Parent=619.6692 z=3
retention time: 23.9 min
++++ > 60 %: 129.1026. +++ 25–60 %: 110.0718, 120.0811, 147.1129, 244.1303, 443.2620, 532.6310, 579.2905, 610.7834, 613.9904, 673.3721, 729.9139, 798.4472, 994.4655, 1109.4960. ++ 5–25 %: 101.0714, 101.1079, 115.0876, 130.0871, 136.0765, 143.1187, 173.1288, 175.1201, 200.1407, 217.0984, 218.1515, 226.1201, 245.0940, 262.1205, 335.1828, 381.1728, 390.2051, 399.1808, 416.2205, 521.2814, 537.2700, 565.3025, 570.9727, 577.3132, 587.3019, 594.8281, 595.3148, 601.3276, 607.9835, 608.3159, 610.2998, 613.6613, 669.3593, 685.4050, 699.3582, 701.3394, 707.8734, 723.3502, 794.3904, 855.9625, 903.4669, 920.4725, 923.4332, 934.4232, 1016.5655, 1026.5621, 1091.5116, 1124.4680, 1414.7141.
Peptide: FNHLYRPIFPEPQAK (confident, 99%)
Chemical formula: C89H129N23O21; Error: +6.7 ppm; Explained intensity: 60%; Protein: Tryptophan--tRNA ligase (SAMN02745219_01995, A0A1M6HEV4); Position in protein: 168-182; Measured neutral mass: 1855.986 Da; Residues whose order the peaks leave open: F1-N2, Y5-R6, P7-I8, P10-E11, P12-Q13
Annotated peaks: 101.07 is immonium Q, 101.11 is immonium K, 110.07 is immonium H, 120.08 is immonium F, 129.10 is y1-H2O, 130.09 is y1-NH3, 136.08 is immonium Y, 147.11 is y1, 200.14 is y2-H2O, 218.15 is y2, 226.12 is int(PQ), 245.09 is b2-NH3, 262.12 is b2, 335.18 is y6(2+), 381.17 is b3-H2O, 399.18 is b3, 416.22 is b6(2+), 443.26 is y4, 521.28 is b8(2+), 532.63 is y13(3+), 594.83 is b9(2+), 613.66 is p-H2O(3+), 613.99 is p-NH3(3+), 669.36 is y6, 673.37 is y11(2+), 699.36 is b11-NH3(2+), 707.87 is b11(2+), 729.91 is y12(2+), 798.45 is y13(2+), 855.96 is b14(2+), 1026.56 is y9, 1414.71 is b11
Probable co-eluting peptide: KDAEAWFNEK (2+, m/z 619.30): 244.13 is b2, 537.27 is y4, 723.35 is y5, 794.39 is y6, 923.43 is y7, 994.47 is y8, 1109.50 is y9

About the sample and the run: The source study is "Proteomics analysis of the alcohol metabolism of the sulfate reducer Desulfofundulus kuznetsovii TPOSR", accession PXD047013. The specimen is from Desulfofundulus sp. TPOSR. The sample: strain: TPOSR (DSM 110707); genome: GCF_011393055.1; material: cells; treatment: lactate (20 mM) as electron donor; time: mid-exponential phase. Proteins were cut into peptides with trypsin. Instrument: Orbitrap Exploris 480; fragmentation: HCD.